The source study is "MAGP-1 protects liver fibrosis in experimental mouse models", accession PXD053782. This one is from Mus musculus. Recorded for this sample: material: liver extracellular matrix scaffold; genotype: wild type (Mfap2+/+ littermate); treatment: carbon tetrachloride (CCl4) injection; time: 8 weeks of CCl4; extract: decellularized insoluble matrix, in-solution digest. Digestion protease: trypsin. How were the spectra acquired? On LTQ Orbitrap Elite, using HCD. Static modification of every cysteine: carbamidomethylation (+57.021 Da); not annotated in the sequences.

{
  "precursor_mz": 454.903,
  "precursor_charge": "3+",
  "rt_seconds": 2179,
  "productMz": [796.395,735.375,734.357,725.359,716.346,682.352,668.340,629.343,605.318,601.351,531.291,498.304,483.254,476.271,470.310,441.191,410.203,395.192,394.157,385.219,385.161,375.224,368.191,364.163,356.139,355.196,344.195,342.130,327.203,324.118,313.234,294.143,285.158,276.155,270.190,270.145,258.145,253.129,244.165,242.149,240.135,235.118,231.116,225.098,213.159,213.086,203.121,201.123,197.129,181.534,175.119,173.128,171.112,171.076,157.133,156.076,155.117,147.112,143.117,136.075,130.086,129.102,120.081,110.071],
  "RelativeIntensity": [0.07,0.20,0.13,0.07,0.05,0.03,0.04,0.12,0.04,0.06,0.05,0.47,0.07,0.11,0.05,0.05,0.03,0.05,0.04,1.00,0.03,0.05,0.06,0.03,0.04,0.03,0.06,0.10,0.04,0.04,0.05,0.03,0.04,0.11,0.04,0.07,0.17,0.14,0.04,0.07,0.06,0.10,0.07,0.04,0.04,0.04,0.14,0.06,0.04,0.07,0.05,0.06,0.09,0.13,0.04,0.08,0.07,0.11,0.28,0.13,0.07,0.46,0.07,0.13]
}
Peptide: RLDIMEETVEK, very strong, 99%
Calculated monoisotopic mass: 1361.6861 Da
Matched intensity: 48%
Bond coverage: 9 of 10
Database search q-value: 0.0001
Species: Mus musculus
Precursor neutral mass: 1361.687 Da
Labelled peaks:
y1 +K	147.112
y2 +E	276.155
y3 +V	375.224
y4 +T	476.271
y5 +E	605.318
y6 +E	734.357
b2 +RL	270.190
b3 +D	385.219
b4 +I	498.304
b5 +M	629.343
y1-18	129.102
y1-17	130.086
y2-18	258.145
y6-18	716.346
b3-17	368.191
a4	470.310
a5	601.351